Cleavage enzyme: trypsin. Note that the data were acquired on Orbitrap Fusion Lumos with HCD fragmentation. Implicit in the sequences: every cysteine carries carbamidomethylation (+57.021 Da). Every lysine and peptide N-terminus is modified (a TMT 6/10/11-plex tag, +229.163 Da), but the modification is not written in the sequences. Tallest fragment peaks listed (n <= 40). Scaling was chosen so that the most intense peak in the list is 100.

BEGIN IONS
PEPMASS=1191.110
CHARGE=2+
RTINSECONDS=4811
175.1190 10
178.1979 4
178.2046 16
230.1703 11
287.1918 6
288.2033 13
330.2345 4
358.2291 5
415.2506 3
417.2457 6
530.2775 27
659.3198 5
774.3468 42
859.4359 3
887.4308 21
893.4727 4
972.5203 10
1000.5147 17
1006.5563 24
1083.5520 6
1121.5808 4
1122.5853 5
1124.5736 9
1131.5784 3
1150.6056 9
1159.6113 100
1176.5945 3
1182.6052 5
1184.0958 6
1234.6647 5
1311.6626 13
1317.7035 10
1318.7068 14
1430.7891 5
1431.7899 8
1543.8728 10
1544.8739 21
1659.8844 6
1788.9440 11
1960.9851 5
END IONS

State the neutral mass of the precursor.
Neutral mass = 2 × (m/z − 1.00728) = 2380.205 Da.

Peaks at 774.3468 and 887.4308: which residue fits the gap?
The separation is 113.0840, consistent with leucine or isoleucine (L/I) at residue mass 113.0841.

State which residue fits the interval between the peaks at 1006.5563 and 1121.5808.
The gap comes to 115.0245. The residue that fits is aspartate (D), residue mass 115.0269.

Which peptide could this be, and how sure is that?
GAGDEDLIM[+15.9949]LDIYAIEELR
Confidence: near certain

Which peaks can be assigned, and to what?
y1 at 175.1190, y2 at 288.2033, y3 at 417.2457, y7 at 893.4727, y8 at 1006.5563, y9 at 1121.5808, y10 at 1234.6647, b1 at 287.1918, b2 at 358.2291, b3 at 415.2506, b4 at 530.2775, b5 at 659.3198, b6 at 774.3468, b7 at 887.4308, b8 at 1000.5147, y11-CH4SO at 1317.7035, y12-CH4SO at 1430.7891, y13-CH4SO at 1543.8728, b9-CH4SO at 1083.5520, b11-CH4SO at 1311.6626, a2 at 330.2345, a7 at 859.4359, a8 at 972.5203, precursor-NH3++ at 1182.6052, cleaved tag at 230.1703, y9 M+1 at 1122.5853, y11-CH4SO M+1 at 1318.7068, y12-CH4SO M+1 at 1431.7899

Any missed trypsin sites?
None.

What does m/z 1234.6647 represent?
For m/z 1234.6647, the assignment is y10: the last 10 residues (LDIYAIEELR), charge 1+.

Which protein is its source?
Alanine--tRNA ligase, cytoplasmic (Aars1, Q8BGQ7), residues 456 to 474.

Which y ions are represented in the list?
y1, y2, y3, y7, y8, y9 and y10.